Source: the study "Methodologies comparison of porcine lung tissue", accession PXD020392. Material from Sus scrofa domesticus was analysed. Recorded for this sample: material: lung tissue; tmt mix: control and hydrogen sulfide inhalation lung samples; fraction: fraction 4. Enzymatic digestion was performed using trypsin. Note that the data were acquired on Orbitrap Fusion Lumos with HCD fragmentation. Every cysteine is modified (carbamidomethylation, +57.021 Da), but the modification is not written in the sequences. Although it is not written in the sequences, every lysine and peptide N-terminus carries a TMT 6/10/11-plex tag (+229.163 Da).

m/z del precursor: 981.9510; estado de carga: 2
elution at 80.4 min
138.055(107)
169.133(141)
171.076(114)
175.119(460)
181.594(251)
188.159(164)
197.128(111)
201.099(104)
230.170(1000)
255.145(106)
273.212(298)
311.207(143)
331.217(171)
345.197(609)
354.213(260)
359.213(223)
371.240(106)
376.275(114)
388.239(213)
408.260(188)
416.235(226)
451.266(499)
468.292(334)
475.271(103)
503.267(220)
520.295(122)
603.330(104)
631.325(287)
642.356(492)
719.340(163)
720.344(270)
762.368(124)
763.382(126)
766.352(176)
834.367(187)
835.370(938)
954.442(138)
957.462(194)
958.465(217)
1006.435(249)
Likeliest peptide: DASQMEDAEDSSPPVR (very strong, 99%)
Modified residues: only the fixed ones
Precursor error: +1.8 ppm
Intensity explained: 59%
Backbone bonds with an ion: 10 of 15
Precursor neutral mass: 1961.887 Da
Assignments:
* 175.119 = y1
* 371.240 = y3
* 468.292 = y4
* 642.356 = y6
* 957.462 = y9
* 345.197 = b1
* 416.235 = b2
* 503.267 = b3
* 631.325 = b4
* 762.368 = b5
* 1006.435 = b7
* 354.213 = y3-NH3
* 451.266 = y4-NH3
* 388.239 = a2
* 475.271 = a3
* 603.330 = a4
* 169.133 = int. PV-CO
* 197.128 = int. PV
* 230.170 = cleaved tag
* 958.465 = y9+i